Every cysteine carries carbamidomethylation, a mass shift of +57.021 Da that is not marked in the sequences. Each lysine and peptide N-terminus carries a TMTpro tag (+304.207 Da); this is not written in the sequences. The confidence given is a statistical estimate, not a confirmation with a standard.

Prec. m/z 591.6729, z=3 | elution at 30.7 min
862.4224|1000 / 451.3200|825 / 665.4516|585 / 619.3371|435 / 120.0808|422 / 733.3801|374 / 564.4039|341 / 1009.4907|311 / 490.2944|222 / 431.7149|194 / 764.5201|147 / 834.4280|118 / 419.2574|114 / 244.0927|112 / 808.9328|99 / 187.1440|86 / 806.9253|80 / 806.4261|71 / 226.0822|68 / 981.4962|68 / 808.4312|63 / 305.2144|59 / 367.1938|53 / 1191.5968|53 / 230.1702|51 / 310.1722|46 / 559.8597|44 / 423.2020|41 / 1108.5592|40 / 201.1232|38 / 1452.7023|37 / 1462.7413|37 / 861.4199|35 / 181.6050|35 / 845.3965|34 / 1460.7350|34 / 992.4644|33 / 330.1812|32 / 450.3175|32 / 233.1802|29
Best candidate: NAENEFVTIK
Match confidence: 0.99
Not ruled out: none
Mods: only the fixed ones
Formula: C67[13C]14H131N15[15N]4O24
Calculated monoisotopic mass: 1771.9965 Da
Precursor error: +0.2 ppm
Measured neutral mass: 1771.997 Da
Termini: one end was not made by the enzyme
Order not fixed by the main ion series: none
Peak annotations: F immonium = 120.0808 | int VT = 201.1232 | int EN-H2O = 226.0822 | int EN = 244.0927 | whole tag = 305.2144 | b1 = 419.2574 | y1 = 451.3200 | b2 = 490.2944 | y2 = 564.4039 | b3 = 619.3371 | y3 = 665.4516 | b4 = 733.3801 | y4 = 764.5201 | a5 = 834.4280 | b5-NH3 = 845.3965 | b5 = 862.4224 | a6 = 981.4962 | b6-NH3 = 992.4644 | b6 = 1009.4907 | b7 = 1108.5592 | b8-H2O = 1191.5968

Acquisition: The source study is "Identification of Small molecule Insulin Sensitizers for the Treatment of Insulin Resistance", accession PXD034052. Sampled organism(s): Mus musculus. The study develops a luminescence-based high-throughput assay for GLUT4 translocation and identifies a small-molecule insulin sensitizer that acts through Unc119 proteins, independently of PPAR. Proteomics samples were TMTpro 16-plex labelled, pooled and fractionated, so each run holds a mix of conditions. Sample conditions: multiplex: pooled TMTpro-16plex channels of mixed experimental conditions. The sample was digested using trypsin. The peptide ions were fragmented by HCD; the mass spectrometer was Orbitrap Eclipse.